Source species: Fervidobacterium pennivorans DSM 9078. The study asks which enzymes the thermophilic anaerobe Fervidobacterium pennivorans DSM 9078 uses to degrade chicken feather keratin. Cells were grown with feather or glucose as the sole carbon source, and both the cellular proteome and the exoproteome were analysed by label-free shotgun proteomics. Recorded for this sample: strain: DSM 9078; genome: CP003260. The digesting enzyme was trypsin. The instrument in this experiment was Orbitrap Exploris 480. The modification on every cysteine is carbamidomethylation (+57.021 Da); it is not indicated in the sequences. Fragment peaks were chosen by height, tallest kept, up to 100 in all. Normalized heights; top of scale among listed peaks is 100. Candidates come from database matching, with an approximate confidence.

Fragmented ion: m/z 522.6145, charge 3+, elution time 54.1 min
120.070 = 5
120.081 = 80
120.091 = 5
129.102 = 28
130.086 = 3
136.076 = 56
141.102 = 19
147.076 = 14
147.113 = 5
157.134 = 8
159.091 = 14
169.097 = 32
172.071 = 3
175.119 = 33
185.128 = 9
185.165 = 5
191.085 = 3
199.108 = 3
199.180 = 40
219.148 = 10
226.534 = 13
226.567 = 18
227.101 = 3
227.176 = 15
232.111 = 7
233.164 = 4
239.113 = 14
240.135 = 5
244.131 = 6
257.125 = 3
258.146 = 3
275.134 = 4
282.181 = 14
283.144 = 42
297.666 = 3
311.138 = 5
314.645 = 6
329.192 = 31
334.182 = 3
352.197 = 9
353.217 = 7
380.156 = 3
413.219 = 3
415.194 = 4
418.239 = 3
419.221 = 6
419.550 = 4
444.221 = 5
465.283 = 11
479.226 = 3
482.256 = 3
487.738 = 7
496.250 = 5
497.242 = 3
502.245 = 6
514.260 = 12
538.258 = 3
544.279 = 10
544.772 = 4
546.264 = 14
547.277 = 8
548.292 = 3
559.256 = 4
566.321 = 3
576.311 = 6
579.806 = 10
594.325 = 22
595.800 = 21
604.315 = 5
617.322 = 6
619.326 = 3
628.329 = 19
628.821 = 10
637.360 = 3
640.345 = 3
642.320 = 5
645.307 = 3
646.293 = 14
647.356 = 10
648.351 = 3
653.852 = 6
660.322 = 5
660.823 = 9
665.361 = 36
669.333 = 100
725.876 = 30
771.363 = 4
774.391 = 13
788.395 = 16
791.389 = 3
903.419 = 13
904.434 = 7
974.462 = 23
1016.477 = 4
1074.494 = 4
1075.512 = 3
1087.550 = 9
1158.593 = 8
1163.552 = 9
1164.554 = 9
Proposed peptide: HTILEAIGNDKVQGA
Probability correct: 90%
Other possibilities: none
Modified residues: none
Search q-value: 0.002
Protein: Thioredoxin reductase (Ferpe_0870, H9UBU1)
Location: 211-225
Species: Fervidobacterium pennivorans
Measured neutral mass: 1564.822 Da
Cleavage: one end was not made by the enzyme
Residues the ladder does not order: H1-T2, D10-V12, G14-A15
Fragment matches: {"y2+": 147.076, "b2+": 239.113, "y3-H2O+": 257.125, "y3+": 275.134, "b5++": 297.666, "b3-H2O+": 334.182, "b3+": 352.197, "b8++": 418.239, "b4+": 465.283, "b5-H2O+": 576.311, "b5+": 594.325, "y6+": 617.322, "b6-H2O+": 647.356, "b6+": 665.361, "y8-NH3+": 771.363, "y8+": 788.395}